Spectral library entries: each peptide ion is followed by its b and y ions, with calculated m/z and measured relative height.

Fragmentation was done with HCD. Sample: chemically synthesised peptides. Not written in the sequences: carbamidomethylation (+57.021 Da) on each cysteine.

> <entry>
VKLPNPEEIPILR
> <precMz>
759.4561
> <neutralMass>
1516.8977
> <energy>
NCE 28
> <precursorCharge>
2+
|ProductMz|rel_int|Annotation|
|---|---|---|
|175.119|30|y1|
|228.171|290|b2|
|341.255|320|b3|
|483.785|90|y8^2|
|498.340|110|y4|
|540.806|30|y9^2|
|552.350|50|b5|
|589.332|420|y10^2|
|611.424|50|y5|
|645.874|370|y11^2|
|709.922|70|y12^2|
|740.466|30|y6|
|869.509|30|y7|
|907.488|20|b8|
|966.562|420|y8|
|1020.572|20|b9|
|1080.605|70|y9|
|1177.658|1000|y10|
|1290.742|120|y11|
|1343.793|10|b12|
$$$$

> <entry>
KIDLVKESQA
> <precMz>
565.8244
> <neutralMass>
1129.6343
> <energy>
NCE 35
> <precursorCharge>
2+
|ProductMz|rel_int|Annotation|
|---|---|---|
|218.114|238|y2|
|242.186|381|b2|
|305.146|191|y3|
|357.213|572|b3|
|434.188|48|y4|
|457.271|143|b8^2|
|470.297|333|b4|
|521.301|143|b9^2|
|562.283|1000|y5|
|569.366|762|b5|
|661.352|429|y6|
|697.461|95|b6|
|774.436|238|y7|
|826.503|95|b7|
|889.463|810|y8|
|913.535|143|b8|
|1002.547|286|y9|
$$$$

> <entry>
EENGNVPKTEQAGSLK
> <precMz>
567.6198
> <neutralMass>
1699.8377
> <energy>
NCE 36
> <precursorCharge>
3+
|ProductMz|rel_int|Annotation|
|---|---|---|
|147.113|260|y1|
|259.092|90|b2|
|260.197|120|y2|
|347.229|100|y3|
|404.250|200|y4|
|475.287|260|y5|
|481.269|210|y9^2|
|529.796|1000|y10^2|
|579.330|100|y11^2|
|603.346|190|y6|
|664.862|130|y13^2|
|721.884|90|y14^2|
|732.389|190|y7|
|833.436|710|y8|
|961.531|190|y9|
|1058.584|700|y10|
|1157.652|20|y11|
$$$$

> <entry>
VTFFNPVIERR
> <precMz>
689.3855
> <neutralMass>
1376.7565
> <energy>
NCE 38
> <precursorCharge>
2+
|ProductMz|rel_int|Annotation|
|---|---|---|
|175.119|1000|y1|
|201.123|430|b2|
|331.220|420|y2|
|348.192|120|b3|
|385.238|560|y6^2|
|442.259|220|y7^2|
|460.263|70|y3|
|495.260|50|b4|
|515.793|230|y8^2|
|573.347|120|y4|
|589.327|330|y9^2|
|609.303|50|b5|
|639.851|360|y10^2|
|672.415|60|y5|
|706.356|20|b6|
|769.468|600|y6|
|883.511|220|y7|
|1030.579|150|y8|
|1177.648|70|y9|
|1203.652|30|b10|
|1278.695|10|y10|
$$$$

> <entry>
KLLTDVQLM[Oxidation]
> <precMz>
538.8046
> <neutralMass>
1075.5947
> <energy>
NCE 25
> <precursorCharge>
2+
|ProductMz|rel_int|Annotation|
|---|---|---|
|166.053|1000|y1|
|242.186|40|b2|
|279.137|850|y2|
|335.710|10|b6^2|
|355.270|180|b3|
|399.740|80|b7^2|
|407.196|170|y3|
|456.318|90|b4|
|506.264|60|y4|
|571.345|110|b5|
|621.291|50|y5|
|670.413|240|b6|
|722.339|120|y6|
|798.472|690|b7|
|835.423|50|y7|
|911.556|730|b8|
$$$$